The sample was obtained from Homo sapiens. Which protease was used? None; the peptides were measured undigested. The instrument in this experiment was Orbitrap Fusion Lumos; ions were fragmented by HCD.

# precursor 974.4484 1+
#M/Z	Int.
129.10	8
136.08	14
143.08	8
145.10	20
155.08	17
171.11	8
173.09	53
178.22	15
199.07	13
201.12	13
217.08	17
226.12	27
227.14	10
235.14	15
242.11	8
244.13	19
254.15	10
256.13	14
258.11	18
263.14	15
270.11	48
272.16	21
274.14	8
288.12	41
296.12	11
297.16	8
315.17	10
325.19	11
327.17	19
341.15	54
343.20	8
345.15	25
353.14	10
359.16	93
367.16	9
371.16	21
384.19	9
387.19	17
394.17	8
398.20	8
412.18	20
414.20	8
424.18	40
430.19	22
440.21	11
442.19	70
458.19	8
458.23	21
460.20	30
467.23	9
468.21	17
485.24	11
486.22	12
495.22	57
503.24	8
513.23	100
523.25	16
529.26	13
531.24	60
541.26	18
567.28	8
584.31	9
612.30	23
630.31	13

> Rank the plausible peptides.
1. TAADTAVYY: 99%

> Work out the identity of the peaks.
y2 (345.15) | b2 (173.09) | b3 (244.13) | b4 (359.16) | b5 (460.20) | b6 (531.24) | b7 (630.31) | b4-H2O (341.15) | b5-H2O (442.19) | b6-H2O (513.23) | b7-H2O (612.30) | a2 (145.10) | a6 (503.24) | internal AA (143.08) | internal AV (171.11) | internal DT-H2O (199.07) | internal DT (217.08) | internal VY-CO (235.14) | internal TAV-H2O (254.15) | internal AAD (258.11) | internal VY (263.14) | internal ADT-H2O (270.11) | internal TAV (272.16) | internal ADT (288.12) | internal DTAV (387.19) | imm Y (136.08)

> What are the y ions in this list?
y2.